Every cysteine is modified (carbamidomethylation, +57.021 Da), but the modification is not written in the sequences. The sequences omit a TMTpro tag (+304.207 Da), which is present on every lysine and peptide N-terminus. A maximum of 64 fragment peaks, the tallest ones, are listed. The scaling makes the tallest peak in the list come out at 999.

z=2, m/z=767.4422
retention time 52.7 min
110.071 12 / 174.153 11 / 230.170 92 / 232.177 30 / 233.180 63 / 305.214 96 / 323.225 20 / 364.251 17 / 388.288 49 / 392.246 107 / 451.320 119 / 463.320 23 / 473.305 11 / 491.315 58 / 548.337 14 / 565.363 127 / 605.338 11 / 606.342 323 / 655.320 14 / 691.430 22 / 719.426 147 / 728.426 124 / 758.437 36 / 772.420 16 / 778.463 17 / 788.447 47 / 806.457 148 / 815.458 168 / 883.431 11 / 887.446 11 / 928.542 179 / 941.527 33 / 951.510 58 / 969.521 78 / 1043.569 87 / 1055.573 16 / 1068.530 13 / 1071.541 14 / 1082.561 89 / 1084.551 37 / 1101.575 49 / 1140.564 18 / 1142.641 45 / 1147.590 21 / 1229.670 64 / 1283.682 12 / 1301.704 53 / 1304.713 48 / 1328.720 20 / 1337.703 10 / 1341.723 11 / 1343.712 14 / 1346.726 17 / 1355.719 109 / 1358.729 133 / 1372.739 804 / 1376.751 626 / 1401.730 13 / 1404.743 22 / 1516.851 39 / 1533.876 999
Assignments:
451.320  y1
565.363  y2
728.426  y3
815.458  y4
928.542  y5
1043.569  y6
1142.641  y7
392.246  b1
491.315  b2
606.342  b3
719.426  b4
806.457  b5
969.521  b6
548.337  y2-NH3
473.305  b2-H2O
788.447  b5-H2O
951.510  b6-H2O
364.251  a1
463.320  a2
691.430  a4
778.463  a5
941.527  a6
758.437  p-H2O 2+
1533.876  p
305.214  intact tag
Best candidate: SVDLSYNK 99%
Modified residues: only the fixed ones
Monoisotopic mass: 1532.8696 Da
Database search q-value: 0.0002
From protein: Leucine-rich repeat transmembrane neuronal protein 1 (Lrrtm1, D4A6D8)
Protein positions: 141-148

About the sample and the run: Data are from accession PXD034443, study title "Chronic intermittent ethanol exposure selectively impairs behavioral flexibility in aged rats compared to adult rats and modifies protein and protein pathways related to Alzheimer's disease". Organism(s): Rattus norvegicus. Recorded for this sample: material: hippocampus; time: aged (70 weeks old at start); tmt mix: ethanol gavage and water gavage rats; fraction: 6. enzyme=trypsin. Note that the instrument was Q Exactive HF.